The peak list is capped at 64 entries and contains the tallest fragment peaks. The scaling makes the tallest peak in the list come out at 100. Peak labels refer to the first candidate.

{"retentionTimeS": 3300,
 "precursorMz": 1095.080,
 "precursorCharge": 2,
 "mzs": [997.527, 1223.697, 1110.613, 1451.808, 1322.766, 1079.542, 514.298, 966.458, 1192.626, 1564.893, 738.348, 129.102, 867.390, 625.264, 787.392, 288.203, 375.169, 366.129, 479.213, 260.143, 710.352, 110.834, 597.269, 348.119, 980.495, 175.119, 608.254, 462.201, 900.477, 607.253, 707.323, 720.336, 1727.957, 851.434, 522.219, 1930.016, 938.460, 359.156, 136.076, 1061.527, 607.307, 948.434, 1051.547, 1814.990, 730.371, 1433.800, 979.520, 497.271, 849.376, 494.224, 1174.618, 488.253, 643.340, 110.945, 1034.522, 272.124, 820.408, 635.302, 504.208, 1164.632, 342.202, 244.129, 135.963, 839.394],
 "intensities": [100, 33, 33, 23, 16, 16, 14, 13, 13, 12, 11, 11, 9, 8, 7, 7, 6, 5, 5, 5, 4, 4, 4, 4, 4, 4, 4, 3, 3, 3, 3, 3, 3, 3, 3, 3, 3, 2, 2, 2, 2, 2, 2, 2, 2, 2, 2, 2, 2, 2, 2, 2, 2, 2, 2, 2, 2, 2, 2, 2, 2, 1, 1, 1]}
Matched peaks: y1 +R 175.119, y2 +L 288.203, y4 +PE 514.298, y5 +E 643.340, y6 +S 730.371, y7 +G 787.392, y8 +L 900.477, y9 +P 997.527, y10 +L 1110.613, y11 +L 1223.697, y12 +V 1322.766, y13 +E 1451.808, y14 +I 1564.893, y15 +Y 1727.957, y16 +S 1814.990, y17 +D 1930.016, b2 +MK 260.143, b3 +D 375.169, b4 +S 462.201, b5 +Y 625.264, b6 +I 738.348, b7 +E 867.390, b8 +V 966.458, b9 +L 1079.542, b10 +L 1192.626, y4-NH3 497.271, y9-H2O 979.520, y9-NH3 980.495, y13-H2O 1433.800, b5-H2O 607.253, b6-H2O 720.336, b7-H2O 849.376, b9-H2O 1061.527, b10-H2O 1174.618, a5 597.269, a6 710.352, a7 839.394, a8 938.460, a9 1051.547, a10 1164.632, KD internal 244.129, IEV internal 342.202, DSY-H2O internal 348.119, DSY internal 366.129, DSYI internal 479.213, KDSY internal 494.224, imm. Y 136.076
Top hit: MKDSYIEVLLPLGSEPELR, secure, 99%
Explained intensity: 90%
Bonds covered: 16 of 18
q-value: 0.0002
From protein: Acyl-coenzyme A thioesterase 9, mitochondrial (ACOT9, Q9Y305)
Taxon: Homo sapiens
Precursor neutral mass: 2188.145 Da
Order not fixed by the main ion series: M1-K2, P16-E17

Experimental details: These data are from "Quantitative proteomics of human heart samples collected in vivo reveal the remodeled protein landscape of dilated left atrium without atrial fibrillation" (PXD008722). The sample was taken from Homo sapiens. The sample: material: right atrium biopsy; clinical group: mitral valve regurgitation; fraction: 1. The proteins underwent trypsin digestion. Tandem mass spectra were obtained on Q Exactive by means of HCD fragmentation.